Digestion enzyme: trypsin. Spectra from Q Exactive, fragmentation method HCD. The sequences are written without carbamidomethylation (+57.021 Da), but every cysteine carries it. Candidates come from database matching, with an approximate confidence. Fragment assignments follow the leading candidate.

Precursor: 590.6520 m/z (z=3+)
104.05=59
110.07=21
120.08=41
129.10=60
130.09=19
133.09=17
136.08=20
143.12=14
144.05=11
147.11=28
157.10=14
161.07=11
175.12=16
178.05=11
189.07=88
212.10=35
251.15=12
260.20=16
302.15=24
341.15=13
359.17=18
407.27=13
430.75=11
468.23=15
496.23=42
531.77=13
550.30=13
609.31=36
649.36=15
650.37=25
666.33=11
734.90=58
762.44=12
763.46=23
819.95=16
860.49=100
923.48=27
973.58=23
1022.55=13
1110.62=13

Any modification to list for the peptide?
Modifications to report: none.

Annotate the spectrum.
860.49,y7
189.07,b2
129.10,y1-H2O
104.05,imm(M)
734.90,y12 2+
496.23,int PNFH
120.08,imm(F)
609.31,int PNFHI
212.10,int PN
147.11,y1
302.15,b3
973.58,y8
110.07,imm(H)
130.09,y1-NH3
359.17,int PNF
260.20,y2
819.95,y14 2+
341.15,int PEN
1110.62,y9
407.27,y3
251.15,int HI
161.07,a2
430.75,y7 2+

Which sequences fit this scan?
MGLPNFHIPENLFLK
Reliability: 99%

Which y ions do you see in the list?
y1, y2, y3, y7, y8, y9, y12 and y14.

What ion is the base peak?
The peak at m/z 860.49 comes from y7, that is, the last 7 residues (PENLFLK), charge 1+.